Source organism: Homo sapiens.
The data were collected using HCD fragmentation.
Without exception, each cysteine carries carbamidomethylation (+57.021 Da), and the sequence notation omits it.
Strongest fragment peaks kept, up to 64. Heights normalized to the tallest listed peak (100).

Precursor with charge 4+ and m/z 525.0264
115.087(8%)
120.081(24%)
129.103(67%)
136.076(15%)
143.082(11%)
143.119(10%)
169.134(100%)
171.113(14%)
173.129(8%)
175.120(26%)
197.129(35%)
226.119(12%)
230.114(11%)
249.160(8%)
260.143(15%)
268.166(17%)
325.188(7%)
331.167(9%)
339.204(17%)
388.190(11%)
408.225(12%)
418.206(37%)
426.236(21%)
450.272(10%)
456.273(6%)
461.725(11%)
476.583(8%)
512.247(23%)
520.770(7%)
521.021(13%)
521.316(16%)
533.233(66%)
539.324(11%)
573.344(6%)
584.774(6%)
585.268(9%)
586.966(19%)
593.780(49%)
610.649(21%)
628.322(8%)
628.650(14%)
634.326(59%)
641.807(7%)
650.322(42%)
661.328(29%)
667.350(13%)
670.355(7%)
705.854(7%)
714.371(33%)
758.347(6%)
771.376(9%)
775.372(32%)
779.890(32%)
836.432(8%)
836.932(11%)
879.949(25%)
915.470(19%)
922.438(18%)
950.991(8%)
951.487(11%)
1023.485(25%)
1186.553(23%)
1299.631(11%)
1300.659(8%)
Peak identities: 175.120 -> y1 | 418.206 -> y3 | 533.233 -> y4 | 661.328 -> y5 | 331.167 -> y5++ | 775.372 -> y6 | 388.190 -> y6++ | 922.438 -> y7 | 461.725 -> y7++ | 1023.485 -> y8 | 512.247 -> y8++ | 1186.553 -> y9 | 593.780 -> y9++ | 1299.631 -> y10 | 650.322 -> y10++ | 714.371 -> y11++ | 476.583 -> y11+++ | 779.890 -> y12++ | 836.432 -> y13++ | 879.949 -> y14++ | 586.966 -> y14+++ | 915.470 -> y15++ | 610.649 -> y15+++ | 950.991 -> y16++ | 634.326 -> y16+++ | 667.350 -> y17+++ | 197.129 -> b2 | 268.166 -> b3 | 339.204 -> b4 | 426.236 -> b5 | 539.324 -> b6 | 670.355 -> b7 | 456.273 -> b9++ | 758.347 -> y6-NH3 | 584.774 -> y9-H2O++ | 585.268 -> y9-NH3++ | 641.807 -> y10-NH3++ | 705.854 -> y11-NH3++ | 771.376 -> y12-NH3++ | 408.225 -> b5-H2O | 521.316 -> b6-H2O | 169.134 -> a2 | 520.770 -> precursor-NH3++++ | 115.087 -> int(AA-CO) | 143.082 -> int(AA) | 143.119 -> int(VA-CO) | 171.113 -> int(VA) | 230.114 -> int(AAS) | 260.143 -> int(MK) | 120.081 -> F immonium | 136.076 -> Y immonium | 521.021 -> precursor-NH3++++ iso1 | 836.932 -> y13++ iso1 | 951.487 -> y16++ iso1
Putative peptide: PVAASIMKIYTFNKDQDR
Match confidence: 0.99
Modifications: none
Chemical formula: C93H149N25O28S
Precursor error: +1.9 ppm
Matched intensity: 88%
Cleavages seen: 16 of 17
Protein match: UBX domain-containing protein 6 (UBXN6, Q9BZV1)
Position in protein: 153-170
Neutral mass: 2096.076 Da
Residues the ladder does not order: Q16-D17